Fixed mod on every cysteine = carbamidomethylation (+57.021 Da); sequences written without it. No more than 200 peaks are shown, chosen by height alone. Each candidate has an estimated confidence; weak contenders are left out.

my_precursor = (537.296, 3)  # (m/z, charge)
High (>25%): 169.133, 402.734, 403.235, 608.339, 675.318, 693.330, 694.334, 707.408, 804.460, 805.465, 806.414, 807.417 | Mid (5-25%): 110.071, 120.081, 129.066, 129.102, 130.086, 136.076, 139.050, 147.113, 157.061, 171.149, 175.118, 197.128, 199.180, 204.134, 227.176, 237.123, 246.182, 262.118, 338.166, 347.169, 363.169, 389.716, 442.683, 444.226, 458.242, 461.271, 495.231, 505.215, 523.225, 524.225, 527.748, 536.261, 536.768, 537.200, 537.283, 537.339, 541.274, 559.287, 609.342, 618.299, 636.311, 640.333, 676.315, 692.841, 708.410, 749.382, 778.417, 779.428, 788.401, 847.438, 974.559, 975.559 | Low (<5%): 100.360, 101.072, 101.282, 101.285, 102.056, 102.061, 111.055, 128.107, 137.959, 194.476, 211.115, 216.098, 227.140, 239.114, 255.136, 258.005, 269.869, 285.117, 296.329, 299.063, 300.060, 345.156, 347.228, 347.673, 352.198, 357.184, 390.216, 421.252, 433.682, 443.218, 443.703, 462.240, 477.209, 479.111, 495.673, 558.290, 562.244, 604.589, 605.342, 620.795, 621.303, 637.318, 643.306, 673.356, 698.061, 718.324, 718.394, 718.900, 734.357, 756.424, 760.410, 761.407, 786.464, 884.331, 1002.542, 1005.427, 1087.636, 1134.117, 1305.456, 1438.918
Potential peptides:
  (ac)-GGQTHLGLPVFNTVK, 99%
Modified residues: acetylation on the N-terminus
Elemental formula: C73H116N20O21
Monoisotopic mass: 1608.8624 Da
Share of listed intensity explained: 77%
Cleavages seen: 12 of 14
Taxon: Homo sapiens
Annotated peaks: 101.07 = immonium Q; 110.07 = immonium H; 120.08 = immonium F; 129.07 = a2; 129.10 = y1-H2O; 130.09 = y1-NH3; 139.05 = b2-H2O; 147.11 = y1; 157.06 = b2; 169.13 = internal-PV-CO; 197.13 = internal-PV; 216.10 = internal-NT; 239.11 = internal-TH; 246.18 = y2; 262.12 = b5++; 285.12 = b3; 338.17 = b7-H2O++; 345.16 = internal-FNT-H2O; 347.17 = b7++; 347.23 = y3; 347.67 = b7++ M+1; 352.20 = internal-THL; 363.17 = internal-FNT; 402.73 = y7++; 403.24 = y7++ M+1; 421.25 = internal-HLGL; 458.24 = internal-PVFN; 461.27 = y4; 495.23 = a5; 505.22 = b5-H2O; 523.23 = b5; 524.23 = b5 M+1; 559.29 = internal-PVFNT; 608.34 = y5; 609.34 = y5 M+1; 618.30 = b6-H2O; 636.31 = b6; 637.32 = b6 M+1; 675.32 = b7-H2O; 676.32 = b7-H2O M+1; 693.33 = b7; 694.33 = b7 M+1; 707.41 = y6; 708.41 = y6 M+1; 718.90 = y13-NH3++; 778.42 = a8; 788.40 = b8-H2O; 804.46 = y7; 805.47 = y7 M+1; 806.41 = b8; 807.42 = b8 M+1; 974.56 = y9; 975.56 = y9 M+1; 1002.54 = b10

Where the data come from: The sample was taken from Homo sapiens. Proteolysis was carried out with trypsin. The experiment used HCD for fragmentation.